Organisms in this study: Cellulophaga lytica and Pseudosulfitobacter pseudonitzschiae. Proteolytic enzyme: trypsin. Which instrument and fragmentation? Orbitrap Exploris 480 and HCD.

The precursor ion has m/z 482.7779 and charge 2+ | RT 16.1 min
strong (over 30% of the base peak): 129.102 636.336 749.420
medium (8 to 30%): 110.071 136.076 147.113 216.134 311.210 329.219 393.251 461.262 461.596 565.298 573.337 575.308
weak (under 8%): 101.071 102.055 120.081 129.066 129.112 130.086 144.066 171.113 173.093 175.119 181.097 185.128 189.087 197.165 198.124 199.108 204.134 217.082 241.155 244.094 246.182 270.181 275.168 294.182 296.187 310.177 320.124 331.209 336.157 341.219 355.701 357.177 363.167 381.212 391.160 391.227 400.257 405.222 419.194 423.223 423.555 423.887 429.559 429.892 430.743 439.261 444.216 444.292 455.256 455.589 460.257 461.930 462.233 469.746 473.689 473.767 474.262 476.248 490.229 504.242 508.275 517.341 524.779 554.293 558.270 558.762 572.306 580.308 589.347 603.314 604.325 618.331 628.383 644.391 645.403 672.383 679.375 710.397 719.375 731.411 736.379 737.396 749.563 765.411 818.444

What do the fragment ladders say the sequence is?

For precursor m/z 482.7779 and charge 2+: neutral mass 963.541 Da.

Starting from water plus a proton (19.018), the y series reads from the C-terminus:
y1 147.113: +128.095 = K
y2 246.182: +99.069 = V
y3 393.251: +147.069 = F
y4 508.275: +115.024 = D
y5 565.298: +57.023 = G
y6 636.336: +71.038 = A
y7 749.420: +113.084 = L/I
What is left from the last y ion to MH+: 215.13 = perhaps K + S (order unknown)

b series, read from the N-terminus, starting from a proton (1.007):
b2 216.134: +215.127 = perhaps K + S (order unknown)
b3 329.219: +113.085 = L/I
b4 400.257: +71.038 = A
b6 572.306: +172.049 = perhaps D + G (order unknown)
b7 719.375: +147.069 = F
b8 818.444: +99.069 = V
From the last b ion to the whole peptide (MH+, less water): 128.09 = K

What the steps support is <215.127>LAGDFVK; they leave the rest open. Leu and Ile weigh the same, so both are written L.

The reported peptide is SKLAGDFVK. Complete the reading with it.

215.127: SK, 215.127 by calculation
Calculated mass 963.539 Da; observed 963.541 Da.

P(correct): 0.99
Fragment matches: 147.113 (y(1)), 246.182 (y(2)), 393.251 (y(3)), 508.275 (y(4)), 565.298 (y(5)), 636.336 (y(6)), 749.420 (y(7)), 439.261 (y(8)(2+)), 216.134 (b(2)), 329.219 (b(3)), 400.257 (b(4)), 572.306 (b(6)), 719.375 (b(7)), 818.444 (b(8)), 129.102 (y(1)-H2O), 130.086 (y(1)-NH3), 618.331 (y(6)-H2O), 731.411 (y(7)-H2O), 198.124 (b(2)-H2O), 199.108 (b(2)-NH3), 311.210 (b(3)-H2O), 554.293 (b(6)-H2O), 474.262 (precursor-NH3(2+)), 101.071 (internal AG-CO), 129.066 (internal AG), 185.128 (internal LA), 244.094 (internal AGD), 320.124 (internal GDF), 357.177 (internal LAGD), 391.160 (internal AGDF), 419.194 (internal GDFV), 120.081 (immonium F)
Further peaks fit a co-eluting peptide: RVLYGM(+15.99)HELGVR [z=3] - 175.119 (y(1)), 331.209 (y(3)), 444.292 (y(4)), 573.337 (y(5)), 589.347 (b(5)), 710.397 (y(6)), 736.379 (b(6))